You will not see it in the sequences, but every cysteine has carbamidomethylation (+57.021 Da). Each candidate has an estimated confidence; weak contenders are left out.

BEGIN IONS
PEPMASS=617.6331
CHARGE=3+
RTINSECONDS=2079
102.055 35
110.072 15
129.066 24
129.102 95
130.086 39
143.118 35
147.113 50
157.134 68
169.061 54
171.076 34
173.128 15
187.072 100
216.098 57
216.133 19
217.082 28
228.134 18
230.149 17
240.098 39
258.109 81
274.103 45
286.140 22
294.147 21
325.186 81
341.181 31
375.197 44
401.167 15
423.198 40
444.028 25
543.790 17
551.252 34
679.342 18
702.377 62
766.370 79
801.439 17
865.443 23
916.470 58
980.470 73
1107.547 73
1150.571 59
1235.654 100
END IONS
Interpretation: EGAINTDGLDVSKEQM(+15.99)K (prob. 99%)
Mods: oxidation on M16; Monoisotopic mass: 1849.8728 Da; Precursor error: +2.5 ppm; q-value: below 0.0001; Observed mass: 1849.877 Da
Interpreted peaks:
* 147.113 = y1 +K
* 294.147 = y2 +M(+15.99)
* 551.252 = y4 +EQ
* 679.342 = y5 +K
* 766.370 = y6 +S
* 865.443 = y7 +V
* 980.470 = y8 +D
* 1150.571 = y10 +GL
* 187.072 = b2 +EG
* 258.109 = b3 +A
* 129.102 = y1-H2O
* 130.086 = y1-NH3
* 230.149 = y2-CH4SO
* 702.377 = y6-CH4SO
* 801.439 = y7-CH4SO
* 916.470 = y8-CH4SO
* 169.061 = b2-H2O
* 240.098 = b3-H2O
* 102.055 = a1
* 129.066 = GA internal
* 216.098 = NT internal
* 216.133 = SK internal
* 217.082 = TD internal
* 228.134 = IN internal
* 274.103 = TDG internal
* 286.140 = DGL internal
* 401.167 = DGLD internal

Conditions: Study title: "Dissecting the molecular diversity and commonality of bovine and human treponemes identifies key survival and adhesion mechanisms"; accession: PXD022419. Experimental condition: material: cell pellet. The protease here was trypsin. The measurements were made on Q Exactive.